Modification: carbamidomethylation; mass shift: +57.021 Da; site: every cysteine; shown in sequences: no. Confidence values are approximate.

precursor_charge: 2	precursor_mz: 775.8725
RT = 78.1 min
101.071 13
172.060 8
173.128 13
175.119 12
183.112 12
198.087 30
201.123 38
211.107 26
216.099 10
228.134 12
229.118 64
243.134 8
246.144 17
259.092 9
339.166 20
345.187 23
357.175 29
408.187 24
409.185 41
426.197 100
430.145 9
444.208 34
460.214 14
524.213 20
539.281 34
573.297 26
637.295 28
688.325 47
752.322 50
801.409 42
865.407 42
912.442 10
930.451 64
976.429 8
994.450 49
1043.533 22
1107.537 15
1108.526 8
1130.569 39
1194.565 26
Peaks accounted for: 101.07 imm Q, 175.12 y_1, 198.09 internal QS-H2O, 201.12 a_2, 211.11 b_2-H2O, 216.10 internal QS, 228.13 internal VQ, 229.12 b_2, 243.13 internal LE, 339.17 b_3-H2O, 345.19 y_3-CH4SO, 357.18 b_3, 409.19 y_3, 426.20 b_4-H2O, 444.21 b_4, 460.21 y_4-CH4SO, 524.21 y_4, 539.28 b_5-H2O, 573.30 y_5-CH4SO, 637.30 y_5, 688.33 y_6-CH4SO, 752.32 y_6, 801.41 y_7-CH4SO, 865.41 y_7, 930.45 y_8-CH4SO, 994.45 y_8, 1043.53 y_9-CH4SO, 1107.54 y_9, 1130.57 y_10-CH4SO, 1194.57 y_10
Peptide candidates:
  (+27.99)-TVQSLEIDLDSM(+15.99)R | 0.80

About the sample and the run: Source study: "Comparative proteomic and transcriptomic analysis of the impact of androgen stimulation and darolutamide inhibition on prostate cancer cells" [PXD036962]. The origin of the sample is Homo sapiens. Recorded for this sample: strain: VCaP; material: prostate cancer cell line. Digestion: trypsin. Instrument: Q Exactive Plus; fragmentation: HCD.